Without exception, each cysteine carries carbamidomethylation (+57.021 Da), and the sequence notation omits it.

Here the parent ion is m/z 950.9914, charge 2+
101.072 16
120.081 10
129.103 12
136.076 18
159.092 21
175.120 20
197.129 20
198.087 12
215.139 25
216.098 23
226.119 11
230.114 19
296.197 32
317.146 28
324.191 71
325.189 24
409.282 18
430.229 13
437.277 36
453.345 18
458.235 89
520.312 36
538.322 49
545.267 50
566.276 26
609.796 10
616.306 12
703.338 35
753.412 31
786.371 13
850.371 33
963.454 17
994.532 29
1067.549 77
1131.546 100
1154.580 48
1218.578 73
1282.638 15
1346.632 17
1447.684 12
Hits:
- QIVLTQSPAIM(ox)SAS(fo)PGEK (tentative)
- QIVLTQSPALM(ox)SAS(fo)PGEK (doubtful)
I/L variants: identical fragment masses.
Fragment matches, taking the likeliest candidate:
430.229 y4
545.267 y5
616.306 y6
703.338 y7
850.371 y8
963.454 y9
1131.546 y11
566.276 y11++
1218.578 y12
609.796 y12++
1346.632 y13
1447.684 y14
129.103 y1-H2O
786.371 y8-CH4SO
1067.549 y11-CH4SO
1154.580 y12-CH4SO
1282.638 y13-CH4SO
324.191 b3-NH3
437.277 b4-NH3
538.322 b5-NH3
753.412 b7-NH3
101.072 a1
197.129 LT-H2O internal
198.087 QS-H2O internal
215.139 LT internal
216.098 QS internal
230.114 TQ internal
317.146 TQS internal

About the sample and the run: For digestion, trypsin was used. Instrument and fragmentation method: Q Exactive HF, HCD.